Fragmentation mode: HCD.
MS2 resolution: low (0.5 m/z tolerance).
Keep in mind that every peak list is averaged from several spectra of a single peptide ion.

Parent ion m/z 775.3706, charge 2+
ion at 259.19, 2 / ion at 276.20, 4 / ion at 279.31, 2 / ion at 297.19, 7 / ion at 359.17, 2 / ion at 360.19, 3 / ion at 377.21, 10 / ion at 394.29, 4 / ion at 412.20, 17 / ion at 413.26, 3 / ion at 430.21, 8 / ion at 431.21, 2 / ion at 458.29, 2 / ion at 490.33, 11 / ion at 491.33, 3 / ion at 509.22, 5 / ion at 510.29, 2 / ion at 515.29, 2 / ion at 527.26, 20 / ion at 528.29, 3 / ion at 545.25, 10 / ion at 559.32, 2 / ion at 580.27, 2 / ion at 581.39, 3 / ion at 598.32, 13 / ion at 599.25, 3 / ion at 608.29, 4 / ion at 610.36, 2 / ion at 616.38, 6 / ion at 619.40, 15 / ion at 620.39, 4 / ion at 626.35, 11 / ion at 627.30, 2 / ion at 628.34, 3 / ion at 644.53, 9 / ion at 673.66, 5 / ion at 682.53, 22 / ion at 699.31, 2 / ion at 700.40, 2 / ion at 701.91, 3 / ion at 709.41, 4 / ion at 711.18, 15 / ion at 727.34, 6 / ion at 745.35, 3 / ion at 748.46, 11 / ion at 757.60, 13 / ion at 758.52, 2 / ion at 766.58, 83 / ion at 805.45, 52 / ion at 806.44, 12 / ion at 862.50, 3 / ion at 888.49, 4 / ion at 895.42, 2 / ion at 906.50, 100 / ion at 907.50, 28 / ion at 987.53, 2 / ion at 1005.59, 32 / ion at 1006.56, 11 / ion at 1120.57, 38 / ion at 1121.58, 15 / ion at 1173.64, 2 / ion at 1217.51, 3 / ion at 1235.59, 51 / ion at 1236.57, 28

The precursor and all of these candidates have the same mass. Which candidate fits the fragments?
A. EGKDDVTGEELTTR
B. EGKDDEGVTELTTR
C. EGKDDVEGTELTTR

A - EGKDDVTGEELTTR. Number of matched b and y ions: 17 for A, 12 for B and 14 for C.

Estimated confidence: almost certain
Peak labels: 259.19 is y2-NH3+; 276.20 is y2+; 297.19 is b3-H2O+; 360.19 is y3-NH3+; 377.21 is y3+; 412.20 is b4-H2O+; 430.21 is b4+; 431.21 is b4+ isotope; 490.33 is y4+; 491.33 is y4+ isotope; 527.26 is b5-H2O+; 545.25 is b5+; 616.38 is a6+; 619.40 is y5+; 620.39 is y5+ isotope; 626.35 is b6-H2O+; 682.53 is y12++; 711.18 is y13++; 727.34 is b7-H2O+; 745.35 is b7+; 748.46 is y6+; 766.58 is prec-H2O++; 805.45 is y7+; 806.44 is y7+ isotope; 888.49 is y8-H2O+; 906.50 is y8+; 907.50 is y8+ isotope; 987.53 is y9-H2O+; 1005.59 is y9+; 1006.56 is y9+ isotope; 1120.57 is y10+; 1121.58 is y10+ isotope; 1173.64 is b11+; 1217.51 is y11-H2O+; 1235.59 is y11+; 1236.57 is y11+ isotope